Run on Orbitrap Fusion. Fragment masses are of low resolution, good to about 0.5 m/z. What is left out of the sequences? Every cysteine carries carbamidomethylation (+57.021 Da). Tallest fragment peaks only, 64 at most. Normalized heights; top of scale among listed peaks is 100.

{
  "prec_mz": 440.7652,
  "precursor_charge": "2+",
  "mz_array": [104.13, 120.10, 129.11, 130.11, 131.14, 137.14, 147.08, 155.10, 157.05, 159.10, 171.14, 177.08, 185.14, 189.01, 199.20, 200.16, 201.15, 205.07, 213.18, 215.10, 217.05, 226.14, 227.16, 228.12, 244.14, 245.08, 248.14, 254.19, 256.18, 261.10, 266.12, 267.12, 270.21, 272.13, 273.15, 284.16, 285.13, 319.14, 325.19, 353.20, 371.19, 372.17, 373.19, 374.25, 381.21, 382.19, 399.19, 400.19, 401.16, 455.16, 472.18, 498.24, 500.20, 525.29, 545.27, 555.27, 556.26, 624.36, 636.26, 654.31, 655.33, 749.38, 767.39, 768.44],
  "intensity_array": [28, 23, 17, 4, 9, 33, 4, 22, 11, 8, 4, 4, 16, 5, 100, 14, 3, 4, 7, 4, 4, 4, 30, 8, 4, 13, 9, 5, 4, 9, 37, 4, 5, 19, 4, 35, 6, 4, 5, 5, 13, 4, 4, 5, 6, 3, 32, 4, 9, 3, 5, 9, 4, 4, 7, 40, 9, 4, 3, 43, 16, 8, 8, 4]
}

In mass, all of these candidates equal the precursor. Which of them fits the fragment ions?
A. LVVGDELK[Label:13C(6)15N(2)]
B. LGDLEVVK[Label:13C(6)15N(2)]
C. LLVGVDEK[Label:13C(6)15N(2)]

LLVGVDEK[Label:13C(6)15N(2)], option C. How many b and y ions match? 5 for A, 6 for B and 8 for C.

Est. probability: 99%
Annotation: {"y1-H2O": 137.14, "y1": 155.10, "a2": 199.20, "b2": 227.16, "y2-H2O": 266.12, "y2": 284.16, "y3-H2O": 381.21, "y3": 399.19, "y3 isotope": 400.19, "y4": 498.24, "y5": 555.27, "y5 isotope": 556.26, "y6-H2O": 636.26, "y6": 654.31, "y6 isotope": 655.33, "y7-H2O": 749.38, "y7": 767.39, "y7 isotope": 768.44}